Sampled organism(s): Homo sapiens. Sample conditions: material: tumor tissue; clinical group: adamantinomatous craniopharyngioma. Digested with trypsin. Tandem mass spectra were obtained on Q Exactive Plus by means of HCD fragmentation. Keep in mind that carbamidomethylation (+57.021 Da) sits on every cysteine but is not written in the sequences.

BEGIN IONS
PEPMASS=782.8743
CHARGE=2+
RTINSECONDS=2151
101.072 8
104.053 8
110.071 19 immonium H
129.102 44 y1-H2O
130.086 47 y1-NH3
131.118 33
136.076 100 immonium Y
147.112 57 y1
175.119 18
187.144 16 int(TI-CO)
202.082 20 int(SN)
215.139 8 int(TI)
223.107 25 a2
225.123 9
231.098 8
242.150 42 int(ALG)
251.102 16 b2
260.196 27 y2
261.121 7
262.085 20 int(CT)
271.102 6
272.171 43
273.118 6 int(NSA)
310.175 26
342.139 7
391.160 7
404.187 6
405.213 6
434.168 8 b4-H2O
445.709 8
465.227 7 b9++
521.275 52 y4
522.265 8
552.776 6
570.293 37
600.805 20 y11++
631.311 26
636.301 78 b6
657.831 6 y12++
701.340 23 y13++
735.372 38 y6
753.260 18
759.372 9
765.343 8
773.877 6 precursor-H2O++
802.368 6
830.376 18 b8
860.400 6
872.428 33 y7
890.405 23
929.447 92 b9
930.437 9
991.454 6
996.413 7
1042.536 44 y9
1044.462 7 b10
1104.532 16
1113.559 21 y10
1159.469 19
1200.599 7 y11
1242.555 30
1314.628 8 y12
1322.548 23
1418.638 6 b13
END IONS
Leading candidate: YSNSALGHVN[Deamidated]CTIK (secure, 99%)
Chemical formula: C66H105N19O23S
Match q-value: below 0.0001
From protein: Reticulon-4 (RTN4, Q9NQC3)
Residues: 1091-1104
Order taken from the database: C11-T12